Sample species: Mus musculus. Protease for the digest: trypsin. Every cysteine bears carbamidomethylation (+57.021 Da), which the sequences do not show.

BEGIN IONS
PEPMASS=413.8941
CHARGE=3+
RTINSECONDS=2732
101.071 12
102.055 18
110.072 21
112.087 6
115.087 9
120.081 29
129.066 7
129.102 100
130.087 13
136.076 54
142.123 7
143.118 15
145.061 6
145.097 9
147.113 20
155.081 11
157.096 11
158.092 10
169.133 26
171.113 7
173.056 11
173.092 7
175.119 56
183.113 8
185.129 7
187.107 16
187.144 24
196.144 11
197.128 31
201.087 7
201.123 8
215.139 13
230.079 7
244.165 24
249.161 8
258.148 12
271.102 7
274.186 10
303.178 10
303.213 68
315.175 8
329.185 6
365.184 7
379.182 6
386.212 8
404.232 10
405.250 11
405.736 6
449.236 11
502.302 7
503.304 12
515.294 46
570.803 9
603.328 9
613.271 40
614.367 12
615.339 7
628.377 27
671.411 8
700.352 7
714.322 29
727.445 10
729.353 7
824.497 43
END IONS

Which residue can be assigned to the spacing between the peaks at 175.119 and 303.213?
They sit 128.094 apart, and that matches lysine (K) (residue mass 128.095).

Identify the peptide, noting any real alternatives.
VGDGSPVLPDKR (prob. 99%)

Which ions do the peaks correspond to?
R-NH3 immonium 112.087; a2 129.102; b2 157.096; y1-NH3 158.092; y1 175.119; internal GDG 230.079; y4(2+) 258.148; y2 303.213; y4 515.294; y11(2+) 570.803; y5 628.377; y6 727.445; y7 824.497

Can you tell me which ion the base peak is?
The signal at m/z 129.102 is annotated a2: the first 2 residues (VG), charge 1+, minus CO.

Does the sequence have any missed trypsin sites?
It contains 1, located after K11.

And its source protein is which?
ADP-ribosylation factor-like protein 6-interacting protein 6 (Arl6ip6, Q8BH07), residues 76 to 87.